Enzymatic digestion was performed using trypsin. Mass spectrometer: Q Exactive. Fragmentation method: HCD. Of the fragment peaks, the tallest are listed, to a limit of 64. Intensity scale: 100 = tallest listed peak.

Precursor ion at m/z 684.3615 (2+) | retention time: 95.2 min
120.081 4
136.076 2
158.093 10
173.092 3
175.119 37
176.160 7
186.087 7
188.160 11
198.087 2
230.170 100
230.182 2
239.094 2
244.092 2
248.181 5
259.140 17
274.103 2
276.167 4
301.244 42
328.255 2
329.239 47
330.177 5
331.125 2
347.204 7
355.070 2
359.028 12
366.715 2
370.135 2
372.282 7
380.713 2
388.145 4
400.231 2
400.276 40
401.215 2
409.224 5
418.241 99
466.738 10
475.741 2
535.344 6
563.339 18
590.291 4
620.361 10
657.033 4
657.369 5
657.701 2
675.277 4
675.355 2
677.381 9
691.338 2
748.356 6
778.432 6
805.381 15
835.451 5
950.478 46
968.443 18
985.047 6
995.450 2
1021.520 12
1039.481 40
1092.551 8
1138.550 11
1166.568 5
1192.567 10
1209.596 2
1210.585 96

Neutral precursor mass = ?
1366.708 Da [(m/z − 1.00728) × 2].

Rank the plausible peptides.
(+229.16)-VAYGGTGDAATR
Match confidence: almost certain, 99%

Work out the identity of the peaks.
ion	m/z
y1	175.119
y2	276.167
y3	347.204
y4	418.241
y6	590.291
y7	691.338
y8	748.356
y9	805.381
y10	968.443
y11	1039.481
b1	329.239
b2	400.276
b3	563.339
b4	620.361
b5	677.381
b6	778.432
b7	835.451
b8	950.478
b9	1021.520
b10	1092.551
y1-NH3	158.093
y2-NH3	259.140
y3-NH3	330.177
y4-H2O	400.231
y4-NH3	401.215
a1	301.244
a2	372.282
a3	535.344
precursor-H2O++	675.355
int. AT	173.092
int. GDA	244.092
int. TGD	274.103
int. GTGD	331.125
Y immonium	136.076
intact tag	230.170